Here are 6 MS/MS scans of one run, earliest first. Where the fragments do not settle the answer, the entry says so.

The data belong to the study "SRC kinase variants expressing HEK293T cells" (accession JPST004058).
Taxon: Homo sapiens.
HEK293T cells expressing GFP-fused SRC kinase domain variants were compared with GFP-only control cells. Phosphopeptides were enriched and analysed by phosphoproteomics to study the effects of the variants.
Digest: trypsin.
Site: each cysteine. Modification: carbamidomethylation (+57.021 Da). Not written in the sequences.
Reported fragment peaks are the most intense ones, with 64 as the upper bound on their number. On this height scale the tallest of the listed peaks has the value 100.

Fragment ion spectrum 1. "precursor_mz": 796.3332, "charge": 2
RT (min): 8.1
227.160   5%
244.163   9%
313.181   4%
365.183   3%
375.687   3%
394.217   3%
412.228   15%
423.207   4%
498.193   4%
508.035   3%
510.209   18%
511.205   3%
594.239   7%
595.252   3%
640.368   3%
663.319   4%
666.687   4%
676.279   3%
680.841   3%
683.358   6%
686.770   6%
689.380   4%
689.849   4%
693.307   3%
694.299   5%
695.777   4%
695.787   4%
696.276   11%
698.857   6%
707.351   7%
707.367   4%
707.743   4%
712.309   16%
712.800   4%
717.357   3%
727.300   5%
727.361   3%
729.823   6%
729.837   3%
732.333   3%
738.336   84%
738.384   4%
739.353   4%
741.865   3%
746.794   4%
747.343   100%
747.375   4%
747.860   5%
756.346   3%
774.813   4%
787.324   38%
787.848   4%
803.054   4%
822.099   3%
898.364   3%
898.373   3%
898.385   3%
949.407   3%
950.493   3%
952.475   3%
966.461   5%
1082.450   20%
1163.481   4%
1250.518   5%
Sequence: VRSS[Phospho]PSGNTQSS[Phospho]PK (tentative); alternatively VRSS[Phospho]PSGNTQS[Phospho]SPK (doubtful)
The fragments leave the site open.
Peak identities, assuming the first:
y(2) 244.163
y(4) 498.193
y(6) 727.300
y(8) 898.364
y(10) 1082.450
y(13)++ 746.794
b(4) 510.209
b(6) 694.299
y(3)-H3PO4 313.181
b(4)-H3PO4 412.228
b(6)-H2O 676.279
b(11)-H2O 1163.481
b(12)-H3PO4 1250.518
parent-H3PO4++ 747.343
parent-H2O++ 787.324

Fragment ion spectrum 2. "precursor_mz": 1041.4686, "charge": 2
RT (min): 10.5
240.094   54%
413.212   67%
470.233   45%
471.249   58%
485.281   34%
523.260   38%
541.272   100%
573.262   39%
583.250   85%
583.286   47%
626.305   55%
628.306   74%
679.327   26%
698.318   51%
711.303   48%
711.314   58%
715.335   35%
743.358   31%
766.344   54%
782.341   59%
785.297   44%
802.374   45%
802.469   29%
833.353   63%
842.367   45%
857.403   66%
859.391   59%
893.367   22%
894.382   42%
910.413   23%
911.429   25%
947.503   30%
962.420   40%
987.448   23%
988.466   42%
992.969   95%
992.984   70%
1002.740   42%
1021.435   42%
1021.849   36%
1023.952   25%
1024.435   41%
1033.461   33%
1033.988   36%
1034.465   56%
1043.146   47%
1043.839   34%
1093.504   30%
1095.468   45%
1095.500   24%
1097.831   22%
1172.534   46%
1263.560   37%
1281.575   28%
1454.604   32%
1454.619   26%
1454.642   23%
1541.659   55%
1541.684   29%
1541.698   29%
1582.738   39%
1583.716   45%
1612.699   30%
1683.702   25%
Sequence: AAQQAASSSGQGQQAQTPT[Phospho]GK (leaning); alternatively AAQQAASSSGQGQQAQT[Phospho]PTGK (doubtful)
The fragments leave the site open.
Peak identities, assuming the first:
y(5) 583.250
y(6) 711.303
y(7) 782.341
y(8) 910.413
y(10) 1095.468
y(14) 1454.619
y(15) 1541.659
y(16) 1612.699
y(17) 1683.702
y(17)++ 842.367
b(5) 470.233
b(6) 541.272
b(7) 628.306
b(8) 715.335
b(9) 802.374
b(10) 859.391
b(11) 987.448
b(13) 1172.534
y(5)-H3PO4 485.281
y(8)-NH3 893.367
y(9)-NH3 1021.435
y(12)-NH3 1263.560
y(17)-H2O++ 833.353
y(18)-H3PO4++ 857.403
b(6)-H2O 523.260
b(8)-NH3 698.318
b(17)-H2O 1582.738
b(17)-NH3 1583.716

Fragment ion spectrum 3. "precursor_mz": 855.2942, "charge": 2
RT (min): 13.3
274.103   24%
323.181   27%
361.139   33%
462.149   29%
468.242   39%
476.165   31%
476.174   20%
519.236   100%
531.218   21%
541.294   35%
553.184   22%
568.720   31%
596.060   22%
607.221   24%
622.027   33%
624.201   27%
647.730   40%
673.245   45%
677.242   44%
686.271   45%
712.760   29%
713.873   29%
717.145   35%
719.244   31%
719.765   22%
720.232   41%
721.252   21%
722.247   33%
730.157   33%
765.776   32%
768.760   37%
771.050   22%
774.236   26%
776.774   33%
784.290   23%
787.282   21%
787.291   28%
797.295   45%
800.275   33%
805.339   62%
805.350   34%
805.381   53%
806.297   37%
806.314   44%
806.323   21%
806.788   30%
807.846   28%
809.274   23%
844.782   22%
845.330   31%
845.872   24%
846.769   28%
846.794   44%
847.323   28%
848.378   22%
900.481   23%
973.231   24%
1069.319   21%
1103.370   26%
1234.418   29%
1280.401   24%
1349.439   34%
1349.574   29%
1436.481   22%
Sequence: SDASDMNSDTS[Phospho]PSCR (leaning); alternatively SDASDMNSDT[Phospho]SPSCR (doubtful)
The fragments leave the site open.
Peak identities, assuming the first:
y(4) 519.236
y(6) 787.282
y(9) 1103.370
y(10) 1234.418
y(11) 1349.439
y(12) 1436.481
b(3) 274.103
b(4) 361.139
b(5) 476.165
b(7) 721.252
y(10)-H3PO4++ 568.720
parent-H3PO4++ 806.297
parent-NH3++ 846.769

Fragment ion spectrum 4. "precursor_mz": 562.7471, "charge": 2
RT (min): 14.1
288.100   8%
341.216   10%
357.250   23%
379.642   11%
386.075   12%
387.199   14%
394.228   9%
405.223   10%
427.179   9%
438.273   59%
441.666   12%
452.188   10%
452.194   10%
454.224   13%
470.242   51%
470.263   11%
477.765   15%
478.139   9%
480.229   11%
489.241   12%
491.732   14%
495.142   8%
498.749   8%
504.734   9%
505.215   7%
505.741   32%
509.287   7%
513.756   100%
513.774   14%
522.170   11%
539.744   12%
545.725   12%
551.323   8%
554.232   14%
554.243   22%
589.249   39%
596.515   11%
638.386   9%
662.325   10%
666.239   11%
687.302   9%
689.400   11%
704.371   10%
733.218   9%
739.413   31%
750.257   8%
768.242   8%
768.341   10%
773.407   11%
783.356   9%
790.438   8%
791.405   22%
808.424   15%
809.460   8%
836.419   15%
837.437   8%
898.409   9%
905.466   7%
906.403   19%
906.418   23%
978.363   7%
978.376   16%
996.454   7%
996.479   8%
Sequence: SMS[Phospho]TSGHPIK (fairly confident)
Intensity explained: 32% | Cleavages seen: 5 of 9
Peak identities:
y(3) 357.250
y(5) 551.323
y(7) 739.413
y(8) 906.403
b(3) 386.075
b(7) 768.242
b(9) 978.376
y(8)-H3PO4 808.424
y(9)-H3PO4++ 470.242
b(3)-H3PO4 288.100
parent-H3PO4++ 513.756
parent-NH3++ 554.232
int. GHPI 405.223

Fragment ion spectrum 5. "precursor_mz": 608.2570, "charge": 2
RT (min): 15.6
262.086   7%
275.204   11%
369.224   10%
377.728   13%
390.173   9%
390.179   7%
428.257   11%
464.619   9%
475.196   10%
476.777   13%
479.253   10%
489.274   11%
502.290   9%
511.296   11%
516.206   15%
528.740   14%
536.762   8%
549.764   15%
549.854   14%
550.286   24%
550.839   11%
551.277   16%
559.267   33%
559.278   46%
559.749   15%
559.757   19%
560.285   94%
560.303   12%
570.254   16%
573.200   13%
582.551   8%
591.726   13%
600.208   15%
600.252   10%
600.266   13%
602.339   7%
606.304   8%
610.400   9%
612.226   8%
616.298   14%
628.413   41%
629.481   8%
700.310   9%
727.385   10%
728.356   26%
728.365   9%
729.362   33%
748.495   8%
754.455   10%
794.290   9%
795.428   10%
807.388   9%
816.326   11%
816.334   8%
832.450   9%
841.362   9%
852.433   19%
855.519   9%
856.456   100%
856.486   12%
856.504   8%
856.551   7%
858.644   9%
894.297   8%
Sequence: REDDVIKT[Phospho]C (fairly confident)
Intensity explained: 21% | Cleavages seen: 3 of 8
Peak identities:
y(5) 700.310
b(4) 516.206
b(6) 728.356
b(7) 856.456
y(2)-H3PO4 262.086
y(3)-H3PO4 390.179
y(5)-H3PO4 602.339
parent-H3PO4++ 559.267

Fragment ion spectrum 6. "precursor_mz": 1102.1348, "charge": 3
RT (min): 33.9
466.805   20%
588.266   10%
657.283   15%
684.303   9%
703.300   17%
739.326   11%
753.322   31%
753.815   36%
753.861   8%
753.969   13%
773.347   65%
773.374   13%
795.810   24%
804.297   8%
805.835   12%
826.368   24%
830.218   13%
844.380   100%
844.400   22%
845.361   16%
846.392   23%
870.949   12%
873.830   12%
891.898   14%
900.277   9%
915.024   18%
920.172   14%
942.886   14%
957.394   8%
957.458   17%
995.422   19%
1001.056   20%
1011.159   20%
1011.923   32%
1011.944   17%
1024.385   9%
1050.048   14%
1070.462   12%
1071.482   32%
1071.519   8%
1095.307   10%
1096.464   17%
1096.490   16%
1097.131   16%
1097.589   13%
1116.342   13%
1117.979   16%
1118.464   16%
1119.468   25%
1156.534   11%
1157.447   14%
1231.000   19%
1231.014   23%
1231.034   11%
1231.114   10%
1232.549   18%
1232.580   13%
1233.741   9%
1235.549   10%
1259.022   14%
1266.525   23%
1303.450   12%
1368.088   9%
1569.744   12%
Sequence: STEQQQAAPEPDPSTMTPQEQQQY[Phospho]WYR (doubtful); alternatively STEQQQAAPEPDPSTMTPQEQQQYWY[Phospho]R (doubtful); alternatively STEQQQAAPEPDPSTMT[Phospho]PQEQQQYWYR (doubtful)
The fragments leave the site open.
Peak identities, assuming the first:
y(10)++ 753.322
y(15)++ 1011.923
y(17)++ 1117.979
y(19)++ 1231.014
y(20)++ 1266.525
b(7) 773.347
b(8) 844.380
b(10) 1070.462
b(6)-H2O 684.303
b(8)-H2O 826.368
parent-NH3+++ 1096.464